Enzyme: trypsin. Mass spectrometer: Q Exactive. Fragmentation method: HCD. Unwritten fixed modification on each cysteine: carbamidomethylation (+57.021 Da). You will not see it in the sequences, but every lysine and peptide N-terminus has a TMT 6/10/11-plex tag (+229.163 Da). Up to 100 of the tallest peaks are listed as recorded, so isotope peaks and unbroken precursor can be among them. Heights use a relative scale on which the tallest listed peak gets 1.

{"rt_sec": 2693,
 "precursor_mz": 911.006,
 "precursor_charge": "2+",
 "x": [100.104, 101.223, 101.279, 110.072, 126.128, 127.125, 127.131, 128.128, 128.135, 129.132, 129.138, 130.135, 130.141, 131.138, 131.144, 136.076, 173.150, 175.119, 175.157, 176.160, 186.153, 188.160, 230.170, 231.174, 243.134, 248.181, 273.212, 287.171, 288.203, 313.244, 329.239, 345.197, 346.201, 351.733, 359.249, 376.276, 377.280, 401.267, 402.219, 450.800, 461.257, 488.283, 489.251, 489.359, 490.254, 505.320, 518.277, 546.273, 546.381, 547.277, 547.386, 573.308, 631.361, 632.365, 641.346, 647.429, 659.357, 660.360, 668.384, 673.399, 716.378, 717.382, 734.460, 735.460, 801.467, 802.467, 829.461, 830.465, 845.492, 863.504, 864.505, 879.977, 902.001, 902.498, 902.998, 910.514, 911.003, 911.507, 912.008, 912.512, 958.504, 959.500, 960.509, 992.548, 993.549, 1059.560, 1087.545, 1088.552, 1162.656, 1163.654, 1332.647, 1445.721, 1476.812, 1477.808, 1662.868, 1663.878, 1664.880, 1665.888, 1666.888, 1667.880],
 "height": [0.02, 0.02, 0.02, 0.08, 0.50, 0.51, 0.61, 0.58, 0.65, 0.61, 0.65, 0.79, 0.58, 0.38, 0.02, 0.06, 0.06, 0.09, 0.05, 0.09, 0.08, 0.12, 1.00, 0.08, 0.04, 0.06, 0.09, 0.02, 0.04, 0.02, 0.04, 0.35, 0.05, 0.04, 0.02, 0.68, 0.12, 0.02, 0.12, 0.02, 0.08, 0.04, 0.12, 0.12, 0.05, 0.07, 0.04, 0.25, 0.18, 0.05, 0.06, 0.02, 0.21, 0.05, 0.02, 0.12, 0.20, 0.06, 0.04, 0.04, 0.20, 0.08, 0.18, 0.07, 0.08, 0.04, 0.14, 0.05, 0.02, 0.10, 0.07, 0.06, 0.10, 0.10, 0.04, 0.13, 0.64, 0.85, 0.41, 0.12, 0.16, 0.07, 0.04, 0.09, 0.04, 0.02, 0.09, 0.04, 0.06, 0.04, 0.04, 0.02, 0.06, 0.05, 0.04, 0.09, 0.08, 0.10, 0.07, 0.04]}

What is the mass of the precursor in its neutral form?
1819.997 Da, where the mass equals 2 times (m/z − 1.00728).

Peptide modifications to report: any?
No, there is none to report.

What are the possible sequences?
#1 DGSGLGLEESTGLK | 0.99

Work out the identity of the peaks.
cleaved tag at 230.17, precursor²⁺ iso1 at 911.51, reporter at 130.14, y1 at 376.28, reporter at 129.14, reporter at 128.14, precursor²⁺ at 911.00, reporter at 127.13, reporter at 129.13, reporter at 130.14, reporter at 128.13, reporter at 127.13, reporter at 126.13, precursor²⁺ iso2 at 912.01, reporter at 131.14, b1 at 345.20, b4 at 546.27, a5 at 631.36, b5 at 659.36, b6 at 716.38, y3 at 546.38, y5 at 734.46, b8 at 958.50, b7 at 829.46, precursor²⁺ iso3 at 912.51, b3 at 489.25, b2 at 402.22, y4 at 647.43, y1 iso1 at 377.28, y2 at 489.36, y6 at 863.50, precursor-H2O²⁺ at 902.00, precursor-H2O²⁺ iso1 at 902.50, y7 at 992.55, b9 at 1087.55, a3 at 461.26, b6 iso1 at 717.38, cleaved tag iso1 at 231.17, a7 at 801.47, y5 iso1 at 735.46, b8 iso1 at 959.50, y6 iso1 at 864.51, y13 at 1476.81, y9 at 1162.66, b5 iso1 at 660.36, y3 iso1 at 547.39, b7 iso1 at 830.47, b1 iso1 at 346.20, b4 iso1 at 547.28, a5 iso1 at 632.37, b3 iso1 at 490.25, y13 iso1 at 1477.81, precursor-H2O²⁺ iso2 at 903.00, y7 iso1 at 993.55, a4 at 518.28, b12 at 1332.65, b9 iso1 at 1088.55, y9 iso1 at 1163.65, a7 iso1 at 802.47, LE internal at 243.13, b8 iso2 at 960.51, b5-H2O at 641.35, y6-H2O at 845.49, reporter at 131.14, b13 at 1445.72, y1-NH3 at 359.25

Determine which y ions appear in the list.
y1, y2, y3, y4, y5, y6, y7, y9 and y13.

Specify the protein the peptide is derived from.
ATPase family gene 2 protein homolog A (Afg2a, Q3UMC0), residues 276 to 289.